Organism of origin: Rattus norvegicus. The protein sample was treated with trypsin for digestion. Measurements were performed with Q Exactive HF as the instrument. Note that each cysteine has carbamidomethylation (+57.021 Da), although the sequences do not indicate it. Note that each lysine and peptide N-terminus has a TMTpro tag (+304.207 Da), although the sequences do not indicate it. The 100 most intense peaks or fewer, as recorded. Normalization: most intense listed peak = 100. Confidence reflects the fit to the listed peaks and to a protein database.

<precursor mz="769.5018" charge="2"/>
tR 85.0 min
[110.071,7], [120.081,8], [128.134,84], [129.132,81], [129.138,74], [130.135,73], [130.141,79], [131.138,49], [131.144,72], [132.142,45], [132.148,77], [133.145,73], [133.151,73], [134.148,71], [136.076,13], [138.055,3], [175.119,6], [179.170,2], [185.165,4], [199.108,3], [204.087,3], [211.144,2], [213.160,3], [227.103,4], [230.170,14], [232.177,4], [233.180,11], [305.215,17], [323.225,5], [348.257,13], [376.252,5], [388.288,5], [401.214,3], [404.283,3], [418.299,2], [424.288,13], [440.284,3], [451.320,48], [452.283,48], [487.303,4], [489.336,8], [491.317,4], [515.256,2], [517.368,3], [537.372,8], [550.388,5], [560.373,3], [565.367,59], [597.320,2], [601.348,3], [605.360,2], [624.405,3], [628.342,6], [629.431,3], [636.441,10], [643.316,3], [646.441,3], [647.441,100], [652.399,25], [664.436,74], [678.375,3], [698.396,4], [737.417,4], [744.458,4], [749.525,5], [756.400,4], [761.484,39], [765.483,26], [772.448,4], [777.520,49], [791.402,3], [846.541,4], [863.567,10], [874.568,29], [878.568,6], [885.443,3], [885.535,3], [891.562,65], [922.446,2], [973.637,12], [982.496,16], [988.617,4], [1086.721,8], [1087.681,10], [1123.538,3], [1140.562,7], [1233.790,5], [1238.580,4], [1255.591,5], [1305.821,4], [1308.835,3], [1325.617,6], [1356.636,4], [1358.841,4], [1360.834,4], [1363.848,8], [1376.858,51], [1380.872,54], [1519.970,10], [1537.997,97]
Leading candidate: FLVLNPVK, near certain, 99%
PTMs: only the fixed ones
Explained intensity: 79%
Cleavages seen: 7 of 7
Protein's organism: Rattus norvegicus
Order taken from the database: none
Labelled peaks: 647.441 (y3); 1537.997 (parent); 128.134 (tag reporter); 129.132 (tag reporter); 130.141 (tag reporter); 132.148 (tag reporter); 129.138 (tag reporter); 664.436 (b3); 133.151 (tag reporter); 133.145 (tag reporter); 130.135 (tag reporter); 131.144 (tag reporter); 134.148 (tag reporter); 891.562 (b5); 565.367 (b2); 777.520 (b4); 131.138 (tag reporter); 451.320 (y1); 452.283 (b1); 132.142 (tag reporter); 761.484 (y4); 874.568 (y5); 305.215 (tag ion); 424.288 (a1); 973.637 (y6); 863.567 (a5); 636.441 (a3); 1087.681 (b7); 1086.721 (y7); 537.372 (a2); 120.081 (imm F); 550.388 (y2); 749.525 (a4); 744.458 (y4-NH3); 185.165 (internal LV-CO); 988.617 (b6); 629.431 (y3-H2O); 440.284 (internal LVLN); 213.160 (internal LV)